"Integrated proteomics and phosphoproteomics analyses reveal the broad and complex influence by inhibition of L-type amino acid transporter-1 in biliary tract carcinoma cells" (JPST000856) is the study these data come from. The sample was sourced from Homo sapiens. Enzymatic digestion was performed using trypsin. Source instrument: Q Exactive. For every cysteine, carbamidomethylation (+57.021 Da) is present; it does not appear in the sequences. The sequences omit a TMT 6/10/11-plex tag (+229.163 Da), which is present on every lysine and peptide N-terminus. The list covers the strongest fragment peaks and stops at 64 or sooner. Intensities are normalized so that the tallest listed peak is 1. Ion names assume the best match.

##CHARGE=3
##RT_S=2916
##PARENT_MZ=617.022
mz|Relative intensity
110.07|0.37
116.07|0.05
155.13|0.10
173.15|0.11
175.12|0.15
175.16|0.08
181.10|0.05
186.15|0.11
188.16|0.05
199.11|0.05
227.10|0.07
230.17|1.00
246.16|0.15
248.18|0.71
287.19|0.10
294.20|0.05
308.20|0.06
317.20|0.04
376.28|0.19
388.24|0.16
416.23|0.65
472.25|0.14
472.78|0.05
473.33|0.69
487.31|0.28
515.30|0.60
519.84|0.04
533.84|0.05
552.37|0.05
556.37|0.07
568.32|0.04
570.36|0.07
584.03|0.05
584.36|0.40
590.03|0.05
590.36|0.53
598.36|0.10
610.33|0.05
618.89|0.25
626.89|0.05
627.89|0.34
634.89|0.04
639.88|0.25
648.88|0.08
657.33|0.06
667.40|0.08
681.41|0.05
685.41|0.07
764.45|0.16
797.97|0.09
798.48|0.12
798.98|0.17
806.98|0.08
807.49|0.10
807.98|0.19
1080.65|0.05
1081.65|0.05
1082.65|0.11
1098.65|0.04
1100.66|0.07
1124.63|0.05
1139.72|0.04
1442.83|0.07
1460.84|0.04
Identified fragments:
m/z 230.17: tag ion
m/z 473.33: y2
m/z 416.23: b2
m/z 515.30: b3
m/z 584.36: precursor-H3PO4^3+
m/z 487.31: a3
m/z 639.88: b8-H3PO4^2+
m/z 618.89: y7-H3PO4^2+
m/z 376.28: y1
m/z 388.24: a2
m/z 287.19: b1
m/z 598.36: b7^2+
m/z 685.41: y4-H3PO4
m/z 556.37: y3-H3PO4
m/z 570.36: y6-H3PO4^2+
m/z 552.37: int. PPK
m/z 533.84: b6^2+
m/z 681.41: int. PPKE
m/z 1139.72: y6-H3PO4
Suggested sequence: GEVPPKET[+79.9663]PK
ID confidence: 0.99
PTMs: phosphorylation on T8
Formula: C72[13C]12H141N15[15N]3O25P
Cleavages seen: 7 of 9
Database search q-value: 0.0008
Protein's organism: Homo sapiens
Neutral mass: 1848.044 Da